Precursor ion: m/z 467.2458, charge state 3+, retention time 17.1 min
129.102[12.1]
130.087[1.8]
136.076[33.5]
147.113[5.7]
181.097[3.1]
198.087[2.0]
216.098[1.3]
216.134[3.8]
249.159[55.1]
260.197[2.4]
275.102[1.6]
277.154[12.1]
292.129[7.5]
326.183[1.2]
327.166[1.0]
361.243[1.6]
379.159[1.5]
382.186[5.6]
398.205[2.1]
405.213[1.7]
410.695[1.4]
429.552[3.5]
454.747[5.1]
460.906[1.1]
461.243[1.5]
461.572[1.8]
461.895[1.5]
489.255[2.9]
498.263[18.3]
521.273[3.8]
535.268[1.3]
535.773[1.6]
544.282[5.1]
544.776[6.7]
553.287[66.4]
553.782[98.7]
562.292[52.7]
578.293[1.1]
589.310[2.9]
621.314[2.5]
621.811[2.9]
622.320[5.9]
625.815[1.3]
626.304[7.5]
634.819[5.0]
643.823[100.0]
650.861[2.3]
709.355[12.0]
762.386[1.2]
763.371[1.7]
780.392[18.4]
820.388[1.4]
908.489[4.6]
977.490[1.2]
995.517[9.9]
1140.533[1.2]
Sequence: LYQSKASTC[+57.0215]TLK, probability 0.99
Modified residues: carbamidomethylation on C9; Monoisotopic mass: 1398.7177 Da; Backbone bonds with an ion: 11 of 11; Observed mass: 1398.716 Da
Ions assigned: 643.823 [y11++], 553.782 [y10-NH3++], 553.287 [y10-H2O++], 249.159 [a2], 562.292 [y10++], 136.076 [imm. Y], 780.392 [y7], 498.263 [y9++], 277.154 [b2], 129.102 [y1-H2O], 709.355 [y6], 995.517 [y9], 292.129 [int YQ], 622.320 [y5], 147.113 [y1], 382.186 [y7-NH3++], 454.747 [y8++], 634.819 [y11-H2O++], 908.489 [y8], 521.273 [y4], 216.134 [int SK], 429.552 [y11+++], 489.255 [y9-H2O++], 260.197 [y2], 198.087 [int QS-H2O], 130.087 [y1-NH3], 461.572 [p-NH3+++], 763.371 [y7-NH3], 405.213 [b3], 361.243 [y3], 379.159 [int YQS], 461.243 [p-H2O+++], 216.098 [int QS], 762.386 [y7-H2O], 1140.533 [b10]

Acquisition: Sample conditions: run type: standard. Fragmentation: HCD. Source: synthetic peptides.